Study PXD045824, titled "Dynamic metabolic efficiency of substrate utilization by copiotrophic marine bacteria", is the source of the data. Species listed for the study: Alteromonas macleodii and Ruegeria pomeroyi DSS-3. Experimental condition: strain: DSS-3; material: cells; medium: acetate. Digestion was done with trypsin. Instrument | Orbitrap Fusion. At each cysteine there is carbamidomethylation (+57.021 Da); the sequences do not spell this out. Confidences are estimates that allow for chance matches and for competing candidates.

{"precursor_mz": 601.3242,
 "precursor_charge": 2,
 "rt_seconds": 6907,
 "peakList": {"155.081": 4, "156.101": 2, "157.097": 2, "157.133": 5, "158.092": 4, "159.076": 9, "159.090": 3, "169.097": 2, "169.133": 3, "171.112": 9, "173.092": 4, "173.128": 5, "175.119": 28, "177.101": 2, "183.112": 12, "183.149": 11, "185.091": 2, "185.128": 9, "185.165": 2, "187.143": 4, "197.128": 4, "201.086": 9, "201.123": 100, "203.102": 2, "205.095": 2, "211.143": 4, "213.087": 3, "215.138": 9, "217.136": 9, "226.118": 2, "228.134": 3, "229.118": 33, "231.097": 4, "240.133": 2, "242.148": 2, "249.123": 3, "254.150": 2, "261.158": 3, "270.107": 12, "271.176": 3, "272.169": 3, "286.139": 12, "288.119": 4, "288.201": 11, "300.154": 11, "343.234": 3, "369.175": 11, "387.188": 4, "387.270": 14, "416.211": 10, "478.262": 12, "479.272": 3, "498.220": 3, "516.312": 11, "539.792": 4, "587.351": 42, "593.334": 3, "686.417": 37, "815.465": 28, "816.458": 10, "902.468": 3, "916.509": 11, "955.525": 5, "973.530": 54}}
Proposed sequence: DLGTEVAEVLR
Match confidence: confident
Elemental formula: C51H88N14O19
Protein: Recombinase XerC (SPO3129, Q5LNS4)
Residues: 102-112
Species: Ruegeria pomeroyi
Precursor neutral mass: 1200.634 Da
Order taken from the database: D1-L2
Peak labels: 158.092 -> y1-17, 159.076 -> GT internal, 171.112 -> LG internal, 173.092 -> AE-28 internal, 175.119 -> y1, 201.086 -> AE internal, 201.123 -> a2, 203.102 -> TE-28 internal, 213.087 -> TE-18 internal, 229.118 -> b2, 231.097 -> TE internal, 270.107 -> GTE-18 internal, 271.176 -> y2-17, 286.139 -> b3, 288.119 -> GTE internal, 288.201 -> y2, 300.154 -> EVA internal, 369.175 -> b4-18, 387.188 -> b4, 387.270 -> y3, 478.262 -> y9-18(2+), 498.220 -> b5-18, 516.312 -> y4, 587.351 -> y5, 686.417 -> y6, 815.465 -> y7, 916.509 -> y8, 955.525 -> y9-18, 973.530 -> y9